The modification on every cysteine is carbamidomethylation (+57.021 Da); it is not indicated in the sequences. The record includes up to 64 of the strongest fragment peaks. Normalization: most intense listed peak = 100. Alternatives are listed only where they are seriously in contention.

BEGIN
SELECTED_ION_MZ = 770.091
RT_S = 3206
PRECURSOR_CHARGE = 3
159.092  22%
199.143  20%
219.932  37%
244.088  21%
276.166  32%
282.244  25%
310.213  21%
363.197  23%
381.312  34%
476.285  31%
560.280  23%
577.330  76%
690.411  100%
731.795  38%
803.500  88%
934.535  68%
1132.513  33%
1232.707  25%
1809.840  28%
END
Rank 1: ATNTDLLLAYANLMLLTLSTR
Probability correct: 90%
Modified residues: none; Formula: C102H174N26O32S; Theoretical neutral mass: 2307.2508 Da; Matched intensity: 59%; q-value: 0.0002; Neutral mass: 2307.251 Da; Order taken from the database: A1-Y10, A11-L13, T20-R21
Peak identities:
276.166  y2
363.197  y3
476.285  y4
577.330  y5
690.411  y6
803.500  y7
934.535  y8
1232.707  y11

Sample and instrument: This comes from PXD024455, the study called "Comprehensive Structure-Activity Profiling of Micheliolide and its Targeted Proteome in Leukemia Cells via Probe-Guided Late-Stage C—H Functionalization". The specimen is from Homo sapiens. Sample details: strain: M9-ENL1; material: cell lysate; extract: neutravidin pull-down with biotinylated micheliolide probe. Digested with trypsin. Spectra were acquired by HCD fragmentation; the instrument was Q Exactive Plus.